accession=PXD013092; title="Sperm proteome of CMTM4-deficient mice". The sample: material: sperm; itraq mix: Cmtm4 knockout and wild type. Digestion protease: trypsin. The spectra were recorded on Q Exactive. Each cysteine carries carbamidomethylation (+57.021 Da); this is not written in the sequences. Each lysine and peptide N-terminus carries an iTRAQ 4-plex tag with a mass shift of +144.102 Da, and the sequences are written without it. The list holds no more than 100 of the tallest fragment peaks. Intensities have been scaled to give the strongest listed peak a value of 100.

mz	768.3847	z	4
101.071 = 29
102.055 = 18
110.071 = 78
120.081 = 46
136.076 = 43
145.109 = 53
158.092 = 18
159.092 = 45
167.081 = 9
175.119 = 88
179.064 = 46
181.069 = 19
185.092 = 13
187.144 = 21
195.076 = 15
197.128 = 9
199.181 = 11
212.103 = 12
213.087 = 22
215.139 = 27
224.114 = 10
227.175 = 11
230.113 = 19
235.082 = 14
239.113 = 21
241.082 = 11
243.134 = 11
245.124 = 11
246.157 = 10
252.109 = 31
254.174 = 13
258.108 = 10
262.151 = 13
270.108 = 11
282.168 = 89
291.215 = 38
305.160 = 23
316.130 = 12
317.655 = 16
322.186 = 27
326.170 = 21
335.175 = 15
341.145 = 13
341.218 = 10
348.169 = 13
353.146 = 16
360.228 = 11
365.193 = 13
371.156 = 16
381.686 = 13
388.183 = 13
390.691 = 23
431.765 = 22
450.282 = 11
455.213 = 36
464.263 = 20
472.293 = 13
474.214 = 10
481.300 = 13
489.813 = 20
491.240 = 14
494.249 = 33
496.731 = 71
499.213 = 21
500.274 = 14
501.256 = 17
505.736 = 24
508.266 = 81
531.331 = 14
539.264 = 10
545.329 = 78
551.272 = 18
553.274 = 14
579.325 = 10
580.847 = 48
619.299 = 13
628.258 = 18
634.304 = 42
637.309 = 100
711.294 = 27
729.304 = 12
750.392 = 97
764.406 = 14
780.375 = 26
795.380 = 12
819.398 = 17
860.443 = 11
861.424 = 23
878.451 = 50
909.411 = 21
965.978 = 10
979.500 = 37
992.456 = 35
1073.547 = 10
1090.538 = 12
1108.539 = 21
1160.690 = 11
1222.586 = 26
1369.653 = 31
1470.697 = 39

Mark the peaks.
y1 +R (175.119), y2 +F (322.186), y3 +W (508.266), y4 +E (637.309), y5 +I (750.392), y6 +Q (878.451), y7 +T (979.500), y8 +E (1108.539), y9 +N (1222.586), y10 +F (1369.653), y11 +T (1470.697), b1 +H (282.168), b3 +PN[+0.9840] (494.249), b4 +G (551.272), b6 +TQ (780.375), b6++ (390.691), b7 +E (909.411), b7++ (455.213), b8++ +T (505.736), y1-NH3 (158.092), y2-NH3 (305.160), y3-NH3 (491.240), y4-H2O (619.299), y6-H2O (860.443), y6-NH3 (861.424), y8-H2O (1090.538), y12-H2O++ (795.380), y15-NH3++ (965.978), b3-NH3++ (239.113), b5-H2O (634.304), b5-H2O++ (317.655), b6-H2O++ (381.686), b8-H2O (992.456), b8-H2O++ (496.731), b9-H2O++ (553.274), a1 (254.174), int(PN[+0.9840]-CO) (185.092), int(TI-CO) (187.144), int(TI-H2O) (197.128), int(IL-CO) (199.181), int(TQ-H2O) (212.103), int(PN[+0.9840]) (213.087), int(TI) (215.139), int(NH-CO) (224.114), int(IL) (227.175), int(TQ) (230.113), int(IE) (243.134), int(NH) (252.109), int(QE) (258.108), int(PN[+0.9840]G) (270.108), int(EW) (316.130), int(LLN) (341.218), int(LNH) (365.193), int(PN[+0.9840]GT) (371.156), int(PN[+0.9840]GTQ) (499.213), int(PN[+0.9840]GTQE) (628.258), imm. Q (101.071), imm. E (102.055), imm. H (110.071), imm. F (120.081), imm. W (159.092), tag ion (145.109)

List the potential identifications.
HPN[+0.9840]GTQETILLNHTFNETQIEWFR [0.98]